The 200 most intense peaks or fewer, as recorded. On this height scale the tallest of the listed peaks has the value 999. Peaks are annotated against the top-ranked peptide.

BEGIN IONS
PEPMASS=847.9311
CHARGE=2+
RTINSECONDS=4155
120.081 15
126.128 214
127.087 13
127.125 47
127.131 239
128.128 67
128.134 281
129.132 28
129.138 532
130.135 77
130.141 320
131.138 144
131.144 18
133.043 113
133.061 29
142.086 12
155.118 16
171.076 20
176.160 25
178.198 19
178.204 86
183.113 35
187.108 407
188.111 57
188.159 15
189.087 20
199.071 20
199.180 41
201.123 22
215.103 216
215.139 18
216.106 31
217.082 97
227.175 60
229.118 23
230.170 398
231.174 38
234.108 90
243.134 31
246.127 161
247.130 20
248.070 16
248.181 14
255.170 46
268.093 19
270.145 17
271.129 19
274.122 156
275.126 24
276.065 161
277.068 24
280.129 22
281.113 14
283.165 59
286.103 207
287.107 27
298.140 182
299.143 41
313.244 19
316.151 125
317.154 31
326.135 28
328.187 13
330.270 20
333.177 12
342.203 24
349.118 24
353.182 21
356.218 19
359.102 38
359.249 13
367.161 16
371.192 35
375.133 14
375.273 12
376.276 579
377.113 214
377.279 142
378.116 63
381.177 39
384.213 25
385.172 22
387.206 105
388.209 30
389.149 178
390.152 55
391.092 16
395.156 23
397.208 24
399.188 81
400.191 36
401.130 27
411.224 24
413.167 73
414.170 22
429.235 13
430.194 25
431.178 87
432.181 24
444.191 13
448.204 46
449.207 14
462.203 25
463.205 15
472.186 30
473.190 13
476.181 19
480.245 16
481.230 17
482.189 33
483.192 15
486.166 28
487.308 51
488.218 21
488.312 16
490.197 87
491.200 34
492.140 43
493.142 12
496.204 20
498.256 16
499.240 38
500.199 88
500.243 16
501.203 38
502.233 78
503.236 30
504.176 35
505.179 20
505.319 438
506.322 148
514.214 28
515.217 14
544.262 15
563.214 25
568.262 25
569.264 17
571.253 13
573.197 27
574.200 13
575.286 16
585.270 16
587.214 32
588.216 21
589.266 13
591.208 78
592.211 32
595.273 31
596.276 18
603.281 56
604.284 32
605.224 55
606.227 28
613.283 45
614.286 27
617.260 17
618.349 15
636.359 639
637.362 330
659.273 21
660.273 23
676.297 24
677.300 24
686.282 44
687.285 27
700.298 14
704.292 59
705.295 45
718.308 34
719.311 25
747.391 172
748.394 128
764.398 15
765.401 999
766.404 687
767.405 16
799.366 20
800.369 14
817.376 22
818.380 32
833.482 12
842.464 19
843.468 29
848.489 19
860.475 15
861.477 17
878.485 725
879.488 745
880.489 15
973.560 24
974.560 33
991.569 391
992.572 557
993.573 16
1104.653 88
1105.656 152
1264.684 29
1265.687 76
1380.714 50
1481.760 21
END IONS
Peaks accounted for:
376.276	y1 +K[TMT6plex]
505.319	y2 +E
636.359	y3 +M
765.401	y4 +E
878.485	y5 +I
991.569	y6 +L
1104.653	y7 +L
1264.684	y8 +C[Carbamidomethyl]
215.103	b2 +DV
316.151	b3 +T
431.178	b4 +D
591.208	b5 +C[Carbamidomethyl]
704.292	b6 +L
817.376	b7 +L
359.249	y1-17
487.308	y2-18
618.349	y3-18
747.391	y4-18
860.475	y5-18
973.560	y6-18
298.140	b3-18
413.167	b4-18
573.197	b5-18
686.282	b6-18
799.366	b7-18
187.108	a2
563.214	a5
676.297	a6
183.113	VT-18 internal
189.087	TD-28 internal
199.071	TD-18 internal
199.180	LL-28 internal
201.123	VT internal
215.139	IE-28 internal
217.082	TD internal
227.175	LL internal
243.134	IE internal
246.127	C[Carbamidomethyl]L-28 internal
248.070	DC[Carbamidomethyl]-28 internal
274.122	C[Carbamidomethyl]L internal
276.065	DC[Carbamidomethyl] internal
356.218	LIE internal
359.102	TDC[Carbamidomethyl]-18 internal
377.113	TDC[Carbamidomethyl] internal
387.206	C[Carbamidomethyl]LL internal
389.149	DC[Carbamidomethyl]L internal
476.181	VTDC[Carbamidomethyl] internal
490.197	TDC[Carbamidomethyl]L internal
502.233	DC[Carbamidomethyl]LL internal
133.043	imm. C(cam)
230.170	whole tag
126.128	tag reporter
127.125	tag reporter
127.131	tag reporter
128.128	tag reporter
128.134	tag reporter
129.132	tag reporter
129.138	tag reporter
130.135	tag reporter
130.141	tag reporter
131.138	tag reporter
131.144	tag reporter
188.111	a2 isotope
216.106	b2 isotope
231.174	whole tag isotope
247.130	C[Carbamidomethyl]L-28 internal isotope
275.126	C[Carbamidomethyl]L internal isotope
277.068	DC[Carbamidomethyl] internal isotope
299.143	b3-18 isotope
317.154	b3 isotope
377.279	y1 isotope
378.116	TDC[Carbamidomethyl] internal isotope
388.209	C[Carbamidomethyl]LL internal isotope
390.152	DC[Carbamidomethyl]L internal isotope
414.170	b4-18 isotope
432.181	b4 isotope
488.312	y2-18 isotope
491.200	TDC[Carbamidomethyl]L internal isotope
503.236	DC[Carbamidomethyl]LL internal isotope
506.322	y2 isotope
574.200	b5-18 isotope
592.211	b5 isotope
637.362	y3 isotope
687.285	b6-18 isotope
705.295	b6 isotope
748.394	y4-18 isotope
766.404	y4 isotope
767.405	y4 2nd isotope
800.369	b7-18 isotope
879.488	y5 isotope
880.489	y5 2nd isotope
Peptide matches:
* DVTDC[Carbamidomethyl]LLIEMEK[TMT6plex] (0.99)
Mods: carbamidomethylation on C5 and a TMT 6/10/11-plex tag on K12
Monoisotopic mass: 1693.8469 Da
Intensity explained: 77%
Bond coverage: 10 of 11
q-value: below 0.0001
Source protein: Cytochrome P450 2E1 (Cyp2e1, Q05421)
Protein positions: 264-275
Neutral mass: 1693.848 Da

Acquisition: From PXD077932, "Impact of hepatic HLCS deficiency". Material from Mus musculus was analysed. Sample details: run type: fraction series; material: liver; genotype: Hlcs floxed; time: 24 h fasted; tmt mix: eGFP-injected control and iCre-injected Hlcs liver knockout; fraction: 20. Enzyme used for proteolysis: trypsin. Peptides were fragmented with HCD and the spectra were recorded on Orbitrap Fusion Lumos.